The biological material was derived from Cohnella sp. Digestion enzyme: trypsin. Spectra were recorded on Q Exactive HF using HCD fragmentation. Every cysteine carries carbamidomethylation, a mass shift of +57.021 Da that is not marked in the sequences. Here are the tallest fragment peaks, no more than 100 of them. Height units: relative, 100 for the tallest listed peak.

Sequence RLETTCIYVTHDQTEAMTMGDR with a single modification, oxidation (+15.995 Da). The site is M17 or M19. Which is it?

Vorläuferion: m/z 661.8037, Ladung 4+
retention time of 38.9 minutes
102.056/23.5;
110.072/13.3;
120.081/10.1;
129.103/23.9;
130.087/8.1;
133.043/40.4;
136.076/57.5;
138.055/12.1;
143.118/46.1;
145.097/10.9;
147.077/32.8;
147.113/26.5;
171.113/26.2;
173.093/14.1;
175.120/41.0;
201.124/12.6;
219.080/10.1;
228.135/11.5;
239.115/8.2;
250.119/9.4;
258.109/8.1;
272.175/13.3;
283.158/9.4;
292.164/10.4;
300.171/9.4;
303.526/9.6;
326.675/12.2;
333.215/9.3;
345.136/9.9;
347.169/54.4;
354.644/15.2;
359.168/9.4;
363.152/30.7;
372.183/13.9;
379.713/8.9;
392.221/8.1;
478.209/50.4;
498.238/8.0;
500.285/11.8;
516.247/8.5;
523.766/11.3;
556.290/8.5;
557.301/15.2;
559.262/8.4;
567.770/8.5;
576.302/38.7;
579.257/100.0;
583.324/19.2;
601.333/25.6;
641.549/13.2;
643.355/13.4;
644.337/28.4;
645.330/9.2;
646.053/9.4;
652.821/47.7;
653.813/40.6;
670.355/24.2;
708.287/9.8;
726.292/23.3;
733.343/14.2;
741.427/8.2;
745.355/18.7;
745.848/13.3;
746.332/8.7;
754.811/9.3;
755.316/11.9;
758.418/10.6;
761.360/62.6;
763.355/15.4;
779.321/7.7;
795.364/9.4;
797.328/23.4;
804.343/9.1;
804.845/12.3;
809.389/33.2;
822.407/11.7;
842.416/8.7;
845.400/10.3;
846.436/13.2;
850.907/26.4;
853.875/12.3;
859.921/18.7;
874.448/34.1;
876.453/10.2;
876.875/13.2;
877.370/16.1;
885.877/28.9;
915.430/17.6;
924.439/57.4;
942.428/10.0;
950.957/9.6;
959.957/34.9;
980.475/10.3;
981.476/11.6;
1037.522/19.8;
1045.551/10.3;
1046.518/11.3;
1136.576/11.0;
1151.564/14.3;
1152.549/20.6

The modified site is M17, giving RLETTCIYVTHDQTEAM[+15.9949]TMGDR. M17 accounts for y4 at 478.209 and y5 at 579.257, which M19 cannot do.

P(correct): 99%
Fragment matches: imm E at 102.056, imm H at 110.072, imm C(cam) at 133.043, imm Y at 136.076, y1 at 175.120, int. VT at 201.124, int. AM[+15.9949] at 219.080, int. TH at 239.115, b5-H2O^2+ at 292.164, y3 at 347.169, y6-H2O^2+ at 354.644, b6-H2O^2+ at 372.183, y4 at 478.209, b4 at 500.285, y5 at 579.257, b5-H2O at 583.324, b5 at 601.333, y6-H2O at 708.287, y6 at 726.292, b12^2+ at 745.355, y13^2+ at 754.811, y13^2+ iso1 at 755.316, b6 at 761.360, y7-H2O at 779.321, y7 at 797.328, y14^2+ at 804.343, y14^2+ iso1 at 804.845, b13^2+ at 809.389, b14-H2O^2+ at 850.907, y15-CH4SO^2+ at 853.875, b14^2+ at 859.921, b7 at 874.448, y15-H2O^2+ at 876.875, y15-NH3^2+ at 877.370, y15^2+ at 885.877, b15-H2O^2+ at 915.430, b15^2+ at 924.439, y16^2+ at 942.428, b16-H2O^2+ at 950.957, b16^2+ at 959.957, b8 at 1037.522, b9 at 1136.576